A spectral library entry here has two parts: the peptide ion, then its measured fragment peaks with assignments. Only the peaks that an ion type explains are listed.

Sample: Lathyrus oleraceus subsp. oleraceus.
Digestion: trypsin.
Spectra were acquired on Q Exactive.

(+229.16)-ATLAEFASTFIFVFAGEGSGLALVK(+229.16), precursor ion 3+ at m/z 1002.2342
120.0809	81	F immonium
219.1492	6	int FV-28
230.1701	24	cleaved tag
233.1647	5	int FI-28
247.1445	6	int FV
261.1591	6	int FI
376.2750	67	y1
402.2553	5	b2
475.3434	24	y2
515.3389	8	b3
586.3741	14	b4
588.4260	20	y3
659.4620	18	y4
687.4248	5	a5
715.4177	98	b5
829.5684	11	y6
862.4874	74	b6
933.5226	100	b7
973.6302	6	y8
1020.5485	13	b8
1103.5933	31	b9-18
1121.5973	10	b9
1268.6556	6	b10
Conf.: 99%

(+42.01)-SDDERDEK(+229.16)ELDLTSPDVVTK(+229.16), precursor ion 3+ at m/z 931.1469
185.0920	3	int SP
213.0871	19	int PD
227.0666	3	b2-18
230.1703	49	cleaved tag
231.0610	3	int DD
245.0771	3	b2
300.1189	8	int SPD
312.1555	13	int PDV
360.1039	5	b3
376.2758	28	y1
399.1873	3	int SPDV
401.1795	3	int DER
477.3238	44	y2
487.3071	4	int EK(+229.16)
576.3920	28	y3
645.2492	6	b5
675.4602	23	y4
760.2730	11	b6
790.4883	8	y5
887.5411	23	y6
889.3146	6	b7
974.5719	8	y7
1075.6229	4	y8
1188.7104	6	y9
1347.6185	10	a9
1375.6216	15	b9
1488.7029	6	b10
1585.7150	6	b11-18
1603.7278	100	b11
1716.8196	10	b12
1789.8740	3	a13
1799.8551	7	b13-18
1817.8636	8	b13
1886.8832	5	b14-18
1904.8987	4	b14
2116.9780	24	b16
2432.3391	5	y17
Conf.: 99%